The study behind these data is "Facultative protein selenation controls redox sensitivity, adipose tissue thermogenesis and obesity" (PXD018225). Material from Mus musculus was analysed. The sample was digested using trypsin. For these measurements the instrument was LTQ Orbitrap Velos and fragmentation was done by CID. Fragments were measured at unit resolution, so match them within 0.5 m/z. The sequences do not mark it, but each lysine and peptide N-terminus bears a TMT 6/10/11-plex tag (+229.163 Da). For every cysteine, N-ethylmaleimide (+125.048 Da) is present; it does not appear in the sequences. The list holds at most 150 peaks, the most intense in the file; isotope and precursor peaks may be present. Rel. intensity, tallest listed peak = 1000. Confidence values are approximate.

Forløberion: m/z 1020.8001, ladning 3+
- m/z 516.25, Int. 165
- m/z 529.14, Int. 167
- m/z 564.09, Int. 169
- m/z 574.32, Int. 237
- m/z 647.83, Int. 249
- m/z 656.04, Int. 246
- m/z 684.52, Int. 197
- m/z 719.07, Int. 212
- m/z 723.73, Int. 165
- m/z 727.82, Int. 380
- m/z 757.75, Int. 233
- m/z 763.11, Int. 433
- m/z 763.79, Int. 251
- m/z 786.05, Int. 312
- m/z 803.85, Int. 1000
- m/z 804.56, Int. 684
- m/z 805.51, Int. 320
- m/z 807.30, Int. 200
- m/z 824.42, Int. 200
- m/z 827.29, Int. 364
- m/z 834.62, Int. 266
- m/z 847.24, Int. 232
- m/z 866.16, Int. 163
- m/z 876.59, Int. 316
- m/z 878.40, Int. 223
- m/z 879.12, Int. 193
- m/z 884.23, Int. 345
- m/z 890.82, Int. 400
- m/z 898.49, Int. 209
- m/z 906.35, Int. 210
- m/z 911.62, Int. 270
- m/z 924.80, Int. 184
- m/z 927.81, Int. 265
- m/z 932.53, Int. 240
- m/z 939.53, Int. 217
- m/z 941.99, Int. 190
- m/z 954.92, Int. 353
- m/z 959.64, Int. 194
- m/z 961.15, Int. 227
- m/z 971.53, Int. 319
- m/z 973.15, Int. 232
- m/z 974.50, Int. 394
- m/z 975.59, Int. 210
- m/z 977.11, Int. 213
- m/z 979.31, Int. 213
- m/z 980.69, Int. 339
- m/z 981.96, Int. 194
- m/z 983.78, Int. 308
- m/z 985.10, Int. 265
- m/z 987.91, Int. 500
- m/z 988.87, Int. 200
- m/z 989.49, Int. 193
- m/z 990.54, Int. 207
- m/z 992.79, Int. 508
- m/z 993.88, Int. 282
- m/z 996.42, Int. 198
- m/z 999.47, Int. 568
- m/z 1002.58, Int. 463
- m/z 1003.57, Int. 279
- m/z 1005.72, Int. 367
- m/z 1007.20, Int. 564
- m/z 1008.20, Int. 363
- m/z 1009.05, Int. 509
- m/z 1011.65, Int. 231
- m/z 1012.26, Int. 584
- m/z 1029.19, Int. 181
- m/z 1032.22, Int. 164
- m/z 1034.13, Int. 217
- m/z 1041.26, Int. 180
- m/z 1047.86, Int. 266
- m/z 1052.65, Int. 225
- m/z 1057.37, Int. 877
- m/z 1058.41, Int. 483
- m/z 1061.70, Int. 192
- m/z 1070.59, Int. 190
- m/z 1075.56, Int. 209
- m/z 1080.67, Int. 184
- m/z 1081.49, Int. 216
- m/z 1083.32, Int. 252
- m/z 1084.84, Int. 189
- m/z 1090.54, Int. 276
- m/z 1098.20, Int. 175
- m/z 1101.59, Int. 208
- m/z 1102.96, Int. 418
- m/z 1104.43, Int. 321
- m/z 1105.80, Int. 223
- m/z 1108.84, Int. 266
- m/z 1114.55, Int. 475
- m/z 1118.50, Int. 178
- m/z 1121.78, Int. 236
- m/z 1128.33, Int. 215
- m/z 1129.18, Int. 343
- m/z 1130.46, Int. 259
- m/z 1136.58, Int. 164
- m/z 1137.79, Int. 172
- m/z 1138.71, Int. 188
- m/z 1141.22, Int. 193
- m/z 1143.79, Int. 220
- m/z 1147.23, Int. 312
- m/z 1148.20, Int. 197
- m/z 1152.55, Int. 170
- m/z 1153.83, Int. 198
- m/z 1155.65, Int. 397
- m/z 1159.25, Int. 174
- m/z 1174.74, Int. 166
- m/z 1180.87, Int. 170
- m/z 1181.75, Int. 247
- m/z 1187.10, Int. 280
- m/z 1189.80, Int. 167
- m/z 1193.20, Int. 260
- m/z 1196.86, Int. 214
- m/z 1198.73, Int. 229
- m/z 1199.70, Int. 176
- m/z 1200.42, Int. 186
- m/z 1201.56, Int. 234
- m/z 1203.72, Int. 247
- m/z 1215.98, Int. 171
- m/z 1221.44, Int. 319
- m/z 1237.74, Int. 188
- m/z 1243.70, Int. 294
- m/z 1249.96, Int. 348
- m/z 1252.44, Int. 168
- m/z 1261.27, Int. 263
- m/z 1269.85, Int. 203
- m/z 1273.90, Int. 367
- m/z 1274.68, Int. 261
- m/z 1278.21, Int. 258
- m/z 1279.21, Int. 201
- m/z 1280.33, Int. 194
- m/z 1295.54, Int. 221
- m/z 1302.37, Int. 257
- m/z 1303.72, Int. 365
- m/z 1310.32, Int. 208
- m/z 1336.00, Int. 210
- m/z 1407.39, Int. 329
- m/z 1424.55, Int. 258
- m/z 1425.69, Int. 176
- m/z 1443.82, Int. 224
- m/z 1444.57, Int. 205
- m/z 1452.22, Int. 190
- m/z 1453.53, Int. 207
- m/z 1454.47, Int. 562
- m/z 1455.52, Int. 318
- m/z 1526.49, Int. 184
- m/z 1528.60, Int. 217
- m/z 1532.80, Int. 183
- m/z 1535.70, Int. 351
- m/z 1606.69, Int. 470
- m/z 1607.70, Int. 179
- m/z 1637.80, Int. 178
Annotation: 803.85 = b11 2+, 1057.37 = y7, 1454.47 = y11, 1058.41 = y7 iso1, 1606.69 = b11, 1002.58 = b15 2+, 763.11 = y12 2+, 727.82 = y11 2+, 827.29 = y13 2+, 1535.70 = b10, 884.23 = y14 2+, 1221.44 = b18 2+, 1455.52 = y11 iso1, 847.24 = y5, 1443.82 = b21 2+, 1128.33 = y17 2+, 1607.70 = b11 iso1
Assignment: SPLYDNCFLQAPDGQPLCTCDR (confidence 90%)
Monoisotopic mass: 3059.3666 Da
Precursor error: +3.9 ppm
Matched intensity: 18%
Bonds covered: 9 of 21
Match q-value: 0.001
Protein match: Exonuclease 3'-5' domain-containing protein 2 (Exd2, Q8VEG4)
Location: 381-402
Precursor neutral mass: 3059.378 Da
Order not shown by the fragments: S1-D5, N6-F8, P12-Q15, P16-L17, T19-D21